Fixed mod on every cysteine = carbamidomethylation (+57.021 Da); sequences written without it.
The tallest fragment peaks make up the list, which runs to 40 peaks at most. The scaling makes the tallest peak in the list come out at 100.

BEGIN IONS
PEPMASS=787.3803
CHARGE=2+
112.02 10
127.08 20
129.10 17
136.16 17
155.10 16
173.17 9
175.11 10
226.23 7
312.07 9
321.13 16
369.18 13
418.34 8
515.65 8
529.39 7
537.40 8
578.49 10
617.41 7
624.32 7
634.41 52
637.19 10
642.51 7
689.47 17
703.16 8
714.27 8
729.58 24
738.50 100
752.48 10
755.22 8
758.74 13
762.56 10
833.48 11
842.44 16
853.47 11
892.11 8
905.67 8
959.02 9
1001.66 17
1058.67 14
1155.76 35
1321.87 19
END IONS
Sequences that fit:
- GPPS[+79.9663]PGPAAQPPAPPR: 0.99
Modified residues: phosphorylation on S4
Formula: C67H105N20O22P
Share of listed intensity explained: 65%
Cleavages seen: 10 of 15
Precursor neutral mass: 1572.746 Da
Order taken from the database: G1-P2, P3-S4, P7-A8, P12-A13
Peak labels: 127.08 = a(2), 155.10 = b(2), 175.11 = y(1), 321.13 = b(4)-H3PO4, 369.18 = y(3), 418.34 = b(5)-H3PO4, 537.40 = y(5), 578.49 = y(12)²⁺, 617.41 = y(6)-NH3, 634.41 = y(6), 642.51 = a(7), 714.27 = b(9)-H3PO4, 738.50 = p-H3PO4²⁺, 762.56 = y(7), 833.48 = y(8), 842.44 = b(10)-H3PO4, 1001.66 = y(10), 1058.67 = y(11), 1155.76 = y(12), 1321.87 = y(14)-H3PO4

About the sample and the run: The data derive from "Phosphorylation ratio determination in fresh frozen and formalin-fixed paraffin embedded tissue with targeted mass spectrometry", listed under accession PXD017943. Derived from Homo sapiens. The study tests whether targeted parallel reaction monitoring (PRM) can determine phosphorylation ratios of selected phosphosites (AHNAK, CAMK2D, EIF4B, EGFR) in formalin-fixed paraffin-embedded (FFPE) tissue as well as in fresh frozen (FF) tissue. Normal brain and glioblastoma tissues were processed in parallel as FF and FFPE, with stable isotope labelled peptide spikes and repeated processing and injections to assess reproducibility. The sample: material: formalin-fixed paraffin-embedded brain tissue; clinical group: glioblastoma multiforme. The data come from Orbitrap Fusion Lumos. The fragment scans are low resolution (about ±0.5 m/z).